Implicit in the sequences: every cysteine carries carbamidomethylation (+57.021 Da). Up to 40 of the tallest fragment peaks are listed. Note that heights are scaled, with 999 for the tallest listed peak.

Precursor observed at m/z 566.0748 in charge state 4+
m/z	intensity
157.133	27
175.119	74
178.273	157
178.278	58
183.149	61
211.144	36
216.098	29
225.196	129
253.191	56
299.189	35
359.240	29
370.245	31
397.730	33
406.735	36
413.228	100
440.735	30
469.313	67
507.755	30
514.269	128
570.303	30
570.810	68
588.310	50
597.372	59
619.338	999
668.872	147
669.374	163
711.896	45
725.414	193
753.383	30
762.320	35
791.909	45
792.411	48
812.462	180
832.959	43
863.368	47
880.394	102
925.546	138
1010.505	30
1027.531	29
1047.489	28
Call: KQLVQSQIVPIFGYSELRR [99%]
Modified residues: none | Chemical formula: C103H169N29O28 | Calculated mass: 2260.2692 Da | Explained intensity: 74% | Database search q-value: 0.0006 | Precursor neutral mass: 2260.270 Da
Annotated peaks:
y10²⁺: 619.34
y12²⁺: 725.41
b7: 812.46
y11²⁺ M+1: 669.37
y11²⁺: 668.87
b8: 925.55
y8²⁺: 514.27
y10³⁺: 413.23
y1: 175.12
y9²⁺: 570.81
b4: 469.31
int(PI-CO): 183.15
b5: 597.37
y14²⁺: 832.96
b7²⁺: 406.74
int(PI): 211.14
b5²⁺: 299.19
b7-H2O²⁺: 397.73
b3: 370.25
y8-NH3: 1010.51
y7²⁺: 440.74
y8: 1027.53
int(QS): 216.10

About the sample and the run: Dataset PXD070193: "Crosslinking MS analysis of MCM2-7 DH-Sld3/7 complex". The origin of the sample is Saccharomyces cerevisiae. Conditions of this sample: run type: fraction series; material: purified MCM2-7 double hexamer-Sld3/Sld7 protein complex; treatment: BS3 crosslinking; dose: 5 mM BS3; extract: tryptic peptides, size exclusion enriched crosslinked peptides; fraction: SEC fraction 9. Protein digestion was performed with trypsin. The measurements were made on Orbitrap Fusion Lumos.